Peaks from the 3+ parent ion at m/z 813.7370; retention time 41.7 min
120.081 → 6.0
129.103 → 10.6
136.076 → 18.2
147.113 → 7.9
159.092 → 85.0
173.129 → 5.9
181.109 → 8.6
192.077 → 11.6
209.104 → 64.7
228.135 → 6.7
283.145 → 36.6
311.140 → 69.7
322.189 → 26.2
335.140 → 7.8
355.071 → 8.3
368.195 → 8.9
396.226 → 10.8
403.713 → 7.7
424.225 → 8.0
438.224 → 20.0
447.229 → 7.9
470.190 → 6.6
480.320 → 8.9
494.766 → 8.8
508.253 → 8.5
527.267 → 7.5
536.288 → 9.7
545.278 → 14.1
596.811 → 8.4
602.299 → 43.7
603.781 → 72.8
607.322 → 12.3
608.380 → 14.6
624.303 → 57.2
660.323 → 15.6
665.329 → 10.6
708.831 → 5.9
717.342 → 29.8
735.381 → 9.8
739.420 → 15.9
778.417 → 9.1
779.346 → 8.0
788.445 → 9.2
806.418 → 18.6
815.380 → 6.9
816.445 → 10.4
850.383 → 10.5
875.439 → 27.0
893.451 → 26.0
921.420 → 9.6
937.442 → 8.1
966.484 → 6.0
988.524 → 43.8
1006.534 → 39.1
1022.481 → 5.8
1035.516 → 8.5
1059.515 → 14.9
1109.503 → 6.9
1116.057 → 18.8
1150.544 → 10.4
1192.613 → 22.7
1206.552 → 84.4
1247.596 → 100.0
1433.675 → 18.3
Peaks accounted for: y1 (147.11); y4 (536.29); y5 (665.33); y6 (778.42); y8 (1035.52); y9 (1150.54); y10 (1247.60); y10²⁺ (624.30); y11 (1433.68); y11²⁺ (717.34); y16²⁺ (966.48); y18²⁺ (1059.52); y19²⁺ (1116.06); b2 (209.10); b3 (322.19); b5 (508.25); b6 (607.32); b7 (735.38); b7²⁺ (368.20); b8 (806.42); b8²⁺ (403.71); b9 (893.45); b9²⁺ (447.23); b10 (1006.53); b11 (1192.61); b11²⁺ (596.81); y1-H2O (129.10); y11-NH3²⁺ (708.83); b9-H2O (875.44); b9-H2O²⁺ (438.22); b10-H2O (988.52); b10-H2O²⁺ (494.77); a2 (181.11); int(VQ) (228.14); int(PDEQ) (470.19); imm(W) (159.09)
Peptide candidates:
1) AHIGEVQASIWPDEQIETC[Carbamidomethyl]KK: 0.99
Modified residues: carbamidomethylation on C19; Elemental formula: C106H167N29O35S; Bond coverage: 15 of 20; Neutral mass: 2438.189 Da; Order taken from the database: A1-H2, G4-E5, E14-Q15, T18-K20

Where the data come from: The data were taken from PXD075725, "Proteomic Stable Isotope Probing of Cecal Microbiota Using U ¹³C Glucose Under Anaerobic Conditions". Conditions of this sample: organism: mouse cecal microbiota; treatment: 100% U-13C glucose labelling; medium: deoxygenated M9 medium with 0.3 g/L sodium thioglycolate; setting: anaerobic incubation. Protease: trypsin. MS/MS on Orbitrap Fusion Lumos, fragmentation by HCD.